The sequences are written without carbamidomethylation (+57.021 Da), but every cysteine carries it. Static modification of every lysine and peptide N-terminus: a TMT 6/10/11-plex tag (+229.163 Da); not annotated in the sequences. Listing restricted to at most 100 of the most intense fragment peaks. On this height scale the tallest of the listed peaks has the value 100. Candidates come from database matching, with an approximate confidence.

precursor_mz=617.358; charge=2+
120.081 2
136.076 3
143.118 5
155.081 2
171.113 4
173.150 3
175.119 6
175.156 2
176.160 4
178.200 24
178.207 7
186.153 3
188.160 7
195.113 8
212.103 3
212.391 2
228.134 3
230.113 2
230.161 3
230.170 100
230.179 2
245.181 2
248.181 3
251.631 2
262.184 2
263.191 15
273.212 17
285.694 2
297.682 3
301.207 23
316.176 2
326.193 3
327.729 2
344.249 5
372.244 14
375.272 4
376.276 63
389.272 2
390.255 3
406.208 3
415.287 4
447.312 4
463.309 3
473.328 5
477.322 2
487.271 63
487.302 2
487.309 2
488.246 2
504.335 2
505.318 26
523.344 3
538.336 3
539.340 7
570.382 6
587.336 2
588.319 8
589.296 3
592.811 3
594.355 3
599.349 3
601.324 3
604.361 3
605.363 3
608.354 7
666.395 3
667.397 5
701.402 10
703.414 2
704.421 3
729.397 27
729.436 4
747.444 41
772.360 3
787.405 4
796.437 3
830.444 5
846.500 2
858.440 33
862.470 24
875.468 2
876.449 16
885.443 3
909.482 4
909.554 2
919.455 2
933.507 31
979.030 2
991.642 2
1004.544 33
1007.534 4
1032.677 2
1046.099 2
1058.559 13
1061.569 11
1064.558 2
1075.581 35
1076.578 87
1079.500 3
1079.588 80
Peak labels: 376.276 y1 +K, 505.318 y2 +E, 747.444 y4 +EI, 862.470 y5 +D, 933.507 y6 +A, 301.207 b1 +A, 372.244 b2 +A, 487.271 b3 +D, 729.397 b5 +EI, 858.440 b6 +E, 487.309 y2-H2O, 729.436 y4-H2O, 273.212 a1, 344.249 a2, 701.402 a5, 830.444 a6, 608.354 precursor-H2O(2+), 230.170 intact tag
Candidates:
#1 AADEIEK (confidence 90%)
Calculated monoisotopic mass: 1232.7018 Da; Bond coverage: 5 of 6; Protein match: Ubiquitin thioesterase otulin (Otulin, Q3UCV8); Location: 58-64; Residues whose order the peaks leave open: E4-I5

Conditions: The sample was prepared from Mus musculus. Conditions of this sample: run type: fraction series; material: liver; genotype: Hlcs floxed; time: 24 h fasted; tmt mix: eGFP-injected control and iCre-injected Hlcs liver knockout; fraction: 23. Proteins were subjected to digestion with trypsin. How were the spectra acquired? On Orbitrap Fusion Lumos, using HCD.